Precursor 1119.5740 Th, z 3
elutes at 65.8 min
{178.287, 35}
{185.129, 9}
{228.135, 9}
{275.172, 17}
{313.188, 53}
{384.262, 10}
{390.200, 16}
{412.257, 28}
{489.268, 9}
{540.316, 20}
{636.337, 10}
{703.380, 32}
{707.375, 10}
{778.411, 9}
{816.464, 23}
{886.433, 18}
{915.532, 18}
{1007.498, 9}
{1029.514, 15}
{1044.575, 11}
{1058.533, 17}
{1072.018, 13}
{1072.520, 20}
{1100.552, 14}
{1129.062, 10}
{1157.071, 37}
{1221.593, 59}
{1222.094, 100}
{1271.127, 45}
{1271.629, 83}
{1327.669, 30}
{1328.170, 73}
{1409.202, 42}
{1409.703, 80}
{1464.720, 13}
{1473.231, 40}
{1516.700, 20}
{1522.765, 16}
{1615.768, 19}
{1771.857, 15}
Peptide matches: unknown
Neutral mass: 3355.700 Da

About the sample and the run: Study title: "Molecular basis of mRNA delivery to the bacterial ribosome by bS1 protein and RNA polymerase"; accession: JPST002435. This one is from Escherichia coli. Sample conditions: fraction: peptide SEC fraction 6. Proteolytic enzyme: trypsin. For these measurements the instrument was Orbitrap Fusion Lumos and fragmentation was done by HCD.